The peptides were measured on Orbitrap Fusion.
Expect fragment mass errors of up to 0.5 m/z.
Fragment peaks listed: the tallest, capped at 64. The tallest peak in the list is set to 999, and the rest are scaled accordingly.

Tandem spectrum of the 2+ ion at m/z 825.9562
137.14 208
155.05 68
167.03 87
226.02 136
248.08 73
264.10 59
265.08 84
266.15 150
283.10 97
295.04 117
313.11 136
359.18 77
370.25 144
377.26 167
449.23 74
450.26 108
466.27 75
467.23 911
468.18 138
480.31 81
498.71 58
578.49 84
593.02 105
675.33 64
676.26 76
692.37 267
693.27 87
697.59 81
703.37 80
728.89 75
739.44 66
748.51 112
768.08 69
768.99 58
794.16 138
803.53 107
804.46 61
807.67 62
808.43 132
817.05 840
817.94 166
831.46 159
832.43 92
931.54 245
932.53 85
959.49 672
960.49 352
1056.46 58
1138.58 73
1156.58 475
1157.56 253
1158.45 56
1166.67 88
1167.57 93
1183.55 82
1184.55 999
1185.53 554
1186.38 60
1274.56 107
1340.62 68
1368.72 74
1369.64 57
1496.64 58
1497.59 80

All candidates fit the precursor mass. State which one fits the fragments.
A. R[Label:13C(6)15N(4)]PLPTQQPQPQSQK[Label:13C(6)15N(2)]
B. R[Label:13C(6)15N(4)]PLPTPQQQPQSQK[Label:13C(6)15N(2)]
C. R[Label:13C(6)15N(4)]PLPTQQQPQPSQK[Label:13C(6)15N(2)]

Answer: C
Ion types: b and y; matched: 13 for A, 11 for B and 18 for C.

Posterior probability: 99%
Fragment annotation: 155.05 [y1], 283.10 [y2], 370.25 [y3], 467.23 [y4], 692.37 [y6], 1274.56 [y11], 264.10 [b2], 377.26 [b3], 703.37 [b6], 831.46 [b7], 959.49 [b8], 480.31 [b8(2+)], 1056.46 [b9], 1184.55 [b10], 593.02 [b10(2+)], 1368.72 [b12], 1496.64 [b13], 137.14 [y1-18], 265.08 [y2-18], 266.15 [y2-17], 449.23 [y4-18], 450.26 [y4-17], 359.18 [b3-18], 1166.67 [b10-18], 1167.57 [b10-17], 1156.58 [a10], 1340.62 [a12], 931.54 [a8 or y8-17], 817.05 [parent-18(2+)], 468.18 [y4 M+1], 693.27 [y6 M+1], 832.43 [b7 M+1], 960.49 [b8 M+1], 1185.53 [b10 M+1]